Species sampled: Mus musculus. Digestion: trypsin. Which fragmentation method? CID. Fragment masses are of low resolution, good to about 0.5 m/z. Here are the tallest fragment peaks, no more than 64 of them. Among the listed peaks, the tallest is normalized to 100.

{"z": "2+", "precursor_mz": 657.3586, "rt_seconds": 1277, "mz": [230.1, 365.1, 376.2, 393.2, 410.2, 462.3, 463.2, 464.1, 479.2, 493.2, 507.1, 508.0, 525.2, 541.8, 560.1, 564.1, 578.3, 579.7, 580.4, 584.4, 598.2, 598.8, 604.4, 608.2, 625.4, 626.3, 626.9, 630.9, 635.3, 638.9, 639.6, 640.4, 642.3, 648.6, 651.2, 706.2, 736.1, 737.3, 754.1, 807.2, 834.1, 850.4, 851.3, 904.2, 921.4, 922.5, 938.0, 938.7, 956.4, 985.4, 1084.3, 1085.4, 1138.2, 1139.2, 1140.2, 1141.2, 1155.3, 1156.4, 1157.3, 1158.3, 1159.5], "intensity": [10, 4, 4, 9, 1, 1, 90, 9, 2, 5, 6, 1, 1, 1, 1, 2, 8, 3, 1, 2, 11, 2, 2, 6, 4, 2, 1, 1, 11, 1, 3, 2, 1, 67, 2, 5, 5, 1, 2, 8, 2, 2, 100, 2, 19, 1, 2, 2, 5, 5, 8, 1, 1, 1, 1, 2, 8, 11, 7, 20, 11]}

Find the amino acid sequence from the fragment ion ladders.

The precursor at m/z 657.3586 with charge 2+ has a neutral mass of 1312.703 Da.

Reading the y ions from the C-terminus, with water plus a proton (19.018) as the start:
y1 376.2: +357.2 = K(+229.16)
y2 463.2: +87.0 = S
y3 578.3: +115.1 = D
y4 706.2: +127.9 = Q
y5 807.2: +101.0 = T
y6 921.4: +114.2 = N
Remaining mass between the last y ion and MH+: 392.3 = Y with the terminal +229.16

Here is the b series, read from the N-terminus and starting from a proton (1.007):
b1 393.2: +392.2 = Y with the terminal +229.16
b2 507.1: +113.9 = N
b3 608.2: +101.1 = T
b4 736.1: +127.9 = Q
b5 851.3: +115.2 = D
From the last b ion up to MH+ less water: 444.4 = a gap that may be K(+229.16) + S (this step gives no order)

[+229.1629]-YNTQDSK[+229.1629] matches; calculated mass 1312.703 Da.

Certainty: near certain, 99%
Fragment ions:
851.3	b5
463.2	y2
648.6	precursor-H2O^2+
921.4	y6
464.1	y2 isotope
393.2	b1
578.3	y3
807.2	y5
608.2	b3
507.1	b2
706.2	y4
736.1	b4
376.2	y1
365.1	a1
904.2	y6-NH3
922.5	y6 isotope
508.0	b2 isotope
737.3	b4 isotope